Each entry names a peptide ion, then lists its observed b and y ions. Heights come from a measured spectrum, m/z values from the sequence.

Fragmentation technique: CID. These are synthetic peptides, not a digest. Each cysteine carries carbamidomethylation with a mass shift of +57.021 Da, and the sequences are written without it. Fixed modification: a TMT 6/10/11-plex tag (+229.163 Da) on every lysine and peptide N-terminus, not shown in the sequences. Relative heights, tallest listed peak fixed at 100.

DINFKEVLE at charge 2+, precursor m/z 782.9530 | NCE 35
	mass_to_charge=345.197 | intensity=17 | ion=b_1
	mass_to_charge=458.281 | intensity=6 | ion=b_2
	mass_to_charge=538.829 | intensity=21 | ion=b_5++
	mass_to_charge=572.324 | intensity=8 | ion=b_3
	mass_to_charge=603.350 | intensity=76 | ion=b_6++
	mass_to_charge=652.884 | intensity=100 | ion=b_7++
	mass_to_charge=709.426 | intensity=78 | ion=b_8++
	mass_to_charge=719.393 | intensity=6 | ion=b_4
	mass_to_charge=846.513 | intensity=8 | ion=y_5
	mass_to_charge=993.582 | intensity=6 | ion=y_6
	mass_to_charge=1076.651 | intensity=2 | ion=b_5
	mass_to_charge=1107.625 | intensity=12 | ion=y_7
	mass_to_charge=1205.693 | intensity=2 | ion=b_6
	mass_to_charge=1220.709 | intensity=11 | ion=y_8
	mass_to_charge=1304.761 | intensity=1 | ion=b_7

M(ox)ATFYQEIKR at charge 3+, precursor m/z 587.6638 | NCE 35
	mass_to_charge=175.119 | intensity=11 | ion=y_1
	mass_to_charge=266.692 | intensity=6 | ion=y_2++
	mass_to_charge=323.234 | intensity=100 | ion=y_3++
	mass_to_charge=377.206 | intensity=20 | ion=b_1
	mass_to_charge=387.755 | intensity=6 | ion=y_4++
	mass_to_charge=448.243 | intensity=9 | ion=b_2
	mass_to_charge=451.785 | intensity=9 | ion=y_5++
	mass_to_charge=532.377 | intensity=6 | ion=y_2
	mass_to_charge=549.290 | intensity=3 | ion=b_3
	mass_to_charge=606.851 | intensity=66 | ion=y_7++
	mass_to_charge=645.461 | intensity=9 | ion=y_3
	mass_to_charge=657.374 | intensity=26 | ion=y_8++
	mass_to_charge=692.893 | intensity=86 | ion=y_9++
	mass_to_charge=696.359 | intensity=54 | ion=b_4
	mass_to_charge=774.503 | intensity=6 | ion=y_4
	mass_to_charge=793.936 | intensity=54 | ion=b_9++
	mass_to_charge=859.422 | intensity=20 | ion=b_5
	mass_to_charge=902.562 | intensity=3 | ion=y_5
	mass_to_charge=987.481 | intensity=6 | ion=b_6
	mass_to_charge=1116.523 | intensity=20 | ion=b_7

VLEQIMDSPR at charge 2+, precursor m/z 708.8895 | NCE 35
	mass_to_charge=272.172 | intensity=3 | ion=y_2
	mass_to_charge=329.239 | intensity=18 | ion=b_1
	mass_to_charge=359.204 | intensity=65 | ion=y_3
	mass_to_charge=442.323 | intensity=10 | ion=b_2
	mass_to_charge=474.231 | intensity=4 | ion=y_4
	mass_to_charge=544.774 | intensity=2 | ion=y_9++
	mass_to_charge=571.365 | intensity=20 | ion=b_3
	mass_to_charge=605.271 | intensity=6 | ion=y_5
	mass_to_charge=699.424 | intensity=28 | ion=b_4
	mass_to_charge=718.355 | intensity=13 | ion=y_6
	mass_to_charge=812.508 | intensity=16 | ion=b_5
	mass_to_charge=846.414 | intensity=15 | ion=y_7
	mass_to_charge=943.548 | intensity=13 | ion=b_6
	mass_to_charge=975.456 | intensity=12 | ion=y_8
	mass_to_charge=1058.575 | intensity=100 | ion=b_7
	mass_to_charge=1088.541 | intensity=26 | ion=y_9
	mass_to_charge=1145.607 | intensity=12 | ion=b_8
	mass_to_charge=1242.660 | intensity=3 | ion=b_9

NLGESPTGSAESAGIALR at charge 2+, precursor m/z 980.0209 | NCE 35
	mass_to_charge=288.203 | intensity=2 | ion=y_2
	mass_to_charge=344.213 | intensity=35 | ion=b_1
	mass_to_charge=359.240 | intensity=6 | ion=y_3
	mass_to_charge=457.297 | intensity=32 | ion=b_2
	mass_to_charge=472.324 | intensity=3 | ion=y_4
	mass_to_charge=514.319 | intensity=19 | ion=b_3
	mass_to_charge=529.346 | intensity=9 | ion=y_5
	mass_to_charge=600.383 | intensity=8 | ion=y_6
	mass_to_charge=615.328 | intensity=29 | ion=y_13++
	mass_to_charge=643.361 | intensity=97 | ion=b_4
	mass_to_charge=687.415 | intensity=46 | ion=y_7
	mass_to_charge=730.393 | intensity=63 | ion=b_5
	mass_to_charge=751.876 | intensity=1 | ion=y_16++
	mass_to_charge=808.418 | intensity=4 | ion=y_17++
	mass_to_charge=816.457 | intensity=10 | ion=y_8
	mass_to_charge=827.446 | intensity=4 | ion=b_6
	mass_to_charge=887.495 | intensity=9 | ion=y_9
	mass_to_charge=928.494 | intensity=14 | ion=b_7
	mass_to_charge=974.527 | intensity=2 | ion=y_10
	mass_to_charge=985.515 | intensity=3 | ion=b_8
	mass_to_charge=1031.548 | intensity=21 | ion=y_11
	mass_to_charge=1072.547 | intensity=12 | ion=b_9
	mass_to_charge=1132.596 | intensity=8 | ion=y_12
	mass_to_charge=1143.584 | intensity=12 | ion=b_10
	mass_to_charge=1229.648 | intensity=100 | ion=y_13
	mass_to_charge=1272.627 | intensity=39 | ion=b_11
	mass_to_charge=1316.680 | intensity=94 | ion=y_14
	mass_to_charge=1359.659 | intensity=9 | ion=b_12
	mass_to_charge=1430.696 | intensity=5 | ion=b_13
	mass_to_charge=1445.723 | intensity=14 | ion=y_15
	mass_to_charge=1487.718 | intensity=9 | ion=b_14
	mass_to_charge=1502.745 | intensity=64 | ion=y_16
	mass_to_charge=1600.802 | intensity=13 | ion=b_15
	mass_to_charge=1615.829 | intensity=23 | ion=y_17
	mass_to_charge=1671.839 | intensity=5 | ion=b_16
	mass_to_charge=1784.923 | intensity=15 | ion=b_17